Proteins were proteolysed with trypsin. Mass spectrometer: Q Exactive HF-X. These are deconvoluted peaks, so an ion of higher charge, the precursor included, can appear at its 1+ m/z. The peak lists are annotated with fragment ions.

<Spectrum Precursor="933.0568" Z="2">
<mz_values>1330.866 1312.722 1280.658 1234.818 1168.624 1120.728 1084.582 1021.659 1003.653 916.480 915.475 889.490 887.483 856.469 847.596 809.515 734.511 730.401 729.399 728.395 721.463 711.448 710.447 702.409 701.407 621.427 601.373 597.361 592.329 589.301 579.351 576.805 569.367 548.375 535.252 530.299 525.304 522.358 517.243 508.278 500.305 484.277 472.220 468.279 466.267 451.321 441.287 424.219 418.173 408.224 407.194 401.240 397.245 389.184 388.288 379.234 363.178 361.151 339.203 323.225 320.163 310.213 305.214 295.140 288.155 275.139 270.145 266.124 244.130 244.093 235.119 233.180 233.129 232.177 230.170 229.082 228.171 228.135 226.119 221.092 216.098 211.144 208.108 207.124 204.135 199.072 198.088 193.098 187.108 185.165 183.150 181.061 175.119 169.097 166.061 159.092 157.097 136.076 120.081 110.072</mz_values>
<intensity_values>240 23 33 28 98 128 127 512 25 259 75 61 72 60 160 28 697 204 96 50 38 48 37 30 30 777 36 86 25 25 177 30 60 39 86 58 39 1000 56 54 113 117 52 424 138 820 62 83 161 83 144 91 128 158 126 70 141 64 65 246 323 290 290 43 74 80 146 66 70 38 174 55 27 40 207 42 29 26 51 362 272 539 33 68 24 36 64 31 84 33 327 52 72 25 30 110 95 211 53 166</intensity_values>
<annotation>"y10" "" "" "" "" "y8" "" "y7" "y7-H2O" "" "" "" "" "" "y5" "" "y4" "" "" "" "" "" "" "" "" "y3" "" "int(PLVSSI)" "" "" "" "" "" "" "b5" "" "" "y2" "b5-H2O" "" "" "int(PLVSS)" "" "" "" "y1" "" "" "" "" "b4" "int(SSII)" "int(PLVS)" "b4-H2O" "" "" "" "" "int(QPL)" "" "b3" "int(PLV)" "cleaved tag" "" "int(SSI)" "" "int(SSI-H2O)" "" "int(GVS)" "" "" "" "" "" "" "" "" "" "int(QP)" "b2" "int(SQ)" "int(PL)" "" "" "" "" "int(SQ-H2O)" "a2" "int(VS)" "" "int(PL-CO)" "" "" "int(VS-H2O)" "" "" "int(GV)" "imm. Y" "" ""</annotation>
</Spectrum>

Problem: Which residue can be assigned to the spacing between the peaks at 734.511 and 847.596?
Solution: The spacing comes out at 113.085. That corresponds to leucine or isoleucine (L/I), residue mass 113.084.

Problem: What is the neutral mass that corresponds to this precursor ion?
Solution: 1864.099 Da, found by subtracting 1.00728 from the m/z and multiplying the difference by 2.

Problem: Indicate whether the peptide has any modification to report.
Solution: Yes, list a TMTpro tag on K15.

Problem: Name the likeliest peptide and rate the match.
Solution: YGVSQPLVSSIIVAK(tmtpro) [firm, 99%]

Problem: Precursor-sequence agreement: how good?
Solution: The mass error is -0.2 ppm, as the calculated m/z is 933.0570.

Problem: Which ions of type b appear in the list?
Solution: b2, b3, b4 and b5.